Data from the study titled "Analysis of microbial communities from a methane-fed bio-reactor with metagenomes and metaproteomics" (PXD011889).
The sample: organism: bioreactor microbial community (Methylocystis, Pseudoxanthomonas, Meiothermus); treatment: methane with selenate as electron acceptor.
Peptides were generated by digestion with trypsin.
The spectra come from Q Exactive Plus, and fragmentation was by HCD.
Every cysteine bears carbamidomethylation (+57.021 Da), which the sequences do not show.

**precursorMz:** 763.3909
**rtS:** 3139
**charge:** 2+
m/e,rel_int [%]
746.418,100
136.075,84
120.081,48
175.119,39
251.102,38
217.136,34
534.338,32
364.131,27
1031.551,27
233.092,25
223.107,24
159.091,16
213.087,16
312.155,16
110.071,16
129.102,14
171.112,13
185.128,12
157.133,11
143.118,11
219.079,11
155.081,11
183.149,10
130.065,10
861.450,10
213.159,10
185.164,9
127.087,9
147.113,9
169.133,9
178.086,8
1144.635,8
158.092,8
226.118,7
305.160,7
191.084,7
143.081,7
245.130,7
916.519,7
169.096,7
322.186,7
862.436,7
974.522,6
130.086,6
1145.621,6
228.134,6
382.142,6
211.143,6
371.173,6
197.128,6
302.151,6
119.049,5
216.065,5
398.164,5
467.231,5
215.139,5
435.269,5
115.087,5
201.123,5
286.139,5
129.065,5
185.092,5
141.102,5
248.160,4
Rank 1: YSMIGLDPDVLFR
Conf.: low, 50%
Next best: YSMIGLDPDVIFR (low, 50%)
Leucine and isoleucine cannot be told apart here.
Neutral mass: 1524.767 Da
Explained peaks (first sequence): imm F = 120.081, imm Y = 136.075, internal-IG-CO = 143.118, y1-NH3 = 158.092, internal-IG = 171.112, y1 = 175.119, internal-DP-CO = 185.092, internal-VL-CO = 185.164, internal-SM-CO = 191.084, internal-DP = 213.087, internal-VL = 213.159, internal-MI-CO = 217.136, internal-SM = 219.079, a2 = 223.107, b2-H2O = 233.092, internal-MI = 245.130, b2 = 251.102, internal-GLD = 286.139, internal-MIG = 302.151, y2-NH3 = 305.160, internal-PDV = 312.155, y2 = 322.186, b3-H2O = 364.131, b3 = 382.142, y3 = 435.269, y4 = 534.338, y6 = 746.418, y7 = 861.450, y8 = 974.522, y9 = 1031.551, y10 = 1144.635